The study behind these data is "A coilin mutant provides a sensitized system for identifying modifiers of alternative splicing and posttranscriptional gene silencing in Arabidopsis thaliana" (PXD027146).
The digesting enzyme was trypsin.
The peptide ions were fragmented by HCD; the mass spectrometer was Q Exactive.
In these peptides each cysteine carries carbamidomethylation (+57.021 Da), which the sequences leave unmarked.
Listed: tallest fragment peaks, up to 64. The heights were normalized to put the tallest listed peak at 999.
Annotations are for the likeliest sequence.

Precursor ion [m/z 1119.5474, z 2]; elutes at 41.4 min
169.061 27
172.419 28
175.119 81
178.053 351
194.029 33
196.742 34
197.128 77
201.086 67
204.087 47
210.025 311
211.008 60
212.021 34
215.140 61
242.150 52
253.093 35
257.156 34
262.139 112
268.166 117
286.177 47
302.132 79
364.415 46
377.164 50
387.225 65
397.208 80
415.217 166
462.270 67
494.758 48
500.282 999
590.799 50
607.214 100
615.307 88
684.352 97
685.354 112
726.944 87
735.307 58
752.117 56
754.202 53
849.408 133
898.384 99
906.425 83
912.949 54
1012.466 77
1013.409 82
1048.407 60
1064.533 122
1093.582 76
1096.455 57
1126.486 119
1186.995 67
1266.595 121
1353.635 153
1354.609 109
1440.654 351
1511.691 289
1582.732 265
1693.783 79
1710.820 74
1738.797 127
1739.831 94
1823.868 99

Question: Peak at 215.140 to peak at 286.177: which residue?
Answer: The step is 71.037; alanine (A) has residue mass 71.037 and matches it.

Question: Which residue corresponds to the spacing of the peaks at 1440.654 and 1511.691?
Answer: The residue mass of alanine (A) is 71.037, which matches the gap of 71.037.

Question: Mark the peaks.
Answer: 175.12 y1 | 197.13 b2-H2O | 201.09 internal AE | 215.14 b2 | 242.15 internal LQ | 268.17 b3-H2O | 286.18 b3 | 302.13 internal TAE | 387.23 a4 | 397.21 b4-H2O | 415.22 b4 | 500.28 y4 | 615.31 y5 | 849.41 y7 | 1012.47 y19²⁺ | 1064.53 y9 | 1266.60 y11 | 1353.64 y12 | 1440.65 y13 | 1511.69 y14 | 1582.73 y15 | 1693.78 y16-NH3 | 1710.82 a17 | 1738.80 b17 | 1823.87 y17

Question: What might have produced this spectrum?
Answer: ITAELQAASSSDSKSFDPVER [99%]

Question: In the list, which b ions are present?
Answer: b2, b3, b4 and b17.

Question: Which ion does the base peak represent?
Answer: The signal at m/z 500.282 is annotated y4: the last 4 residues (PVER), charge 1+.